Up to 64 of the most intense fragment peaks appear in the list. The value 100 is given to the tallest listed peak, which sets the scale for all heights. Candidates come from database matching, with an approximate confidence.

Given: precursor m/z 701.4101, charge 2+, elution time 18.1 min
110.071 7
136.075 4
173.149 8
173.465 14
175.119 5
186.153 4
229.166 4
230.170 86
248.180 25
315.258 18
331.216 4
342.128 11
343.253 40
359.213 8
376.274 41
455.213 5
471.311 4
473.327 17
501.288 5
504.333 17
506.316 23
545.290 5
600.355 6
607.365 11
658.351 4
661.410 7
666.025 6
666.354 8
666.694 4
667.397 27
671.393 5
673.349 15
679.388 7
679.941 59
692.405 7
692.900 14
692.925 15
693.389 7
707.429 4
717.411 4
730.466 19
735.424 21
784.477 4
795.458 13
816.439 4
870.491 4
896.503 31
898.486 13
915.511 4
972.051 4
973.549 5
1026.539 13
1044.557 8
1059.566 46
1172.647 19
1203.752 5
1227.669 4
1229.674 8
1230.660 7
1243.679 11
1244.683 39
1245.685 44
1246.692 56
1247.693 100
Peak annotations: 376.274 [y1] | 504.333 [y2] | 667.397 [y3] | 795.458 [y4] | 896.503 [y5] | 1059.566 [y6] | 343.253 [b1] | 506.316 [b2] | 607.365 [b3] | 735.424 [b4] | 898.486 [b5] | 1026.539 [b6] | 717.411 [b4-H2O] | 315.258 [a1] | 707.429 [a4] | 870.491 [a5] | 692.405 [precursor-H2O^2] | 692.900 [precursor-NH3^2] | 136.075 [imm(Y)] | 230.170 [intact tag]
Best hit: (tmt)-LYTQYQK(tmt)
Probability correct: 99%
Elemental formula: C60[13C]8H106N12[15N]2O17; Cleavages seen: 6 of 6; Source protein: Phosphatidate cytidylyltransferase, mitochondrial (CTHT_0036640, G0S7K5); Residues whose order the peaks leave open: none

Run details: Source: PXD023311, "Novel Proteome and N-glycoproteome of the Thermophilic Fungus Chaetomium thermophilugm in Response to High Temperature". The sample derives from Thermochaetoides thermophila. Conditions of this sample: strain: CGMCC 3.17990; material: mycelium; medium: CCM medium; time: 3 days growth; temperature: 30, 50 and 55 °C mixed in one TMT set; fraction: 4. Digest: trypsin. The peptide ions were fragmented by HCD; the mass spectrometer was Q Exactive Plus.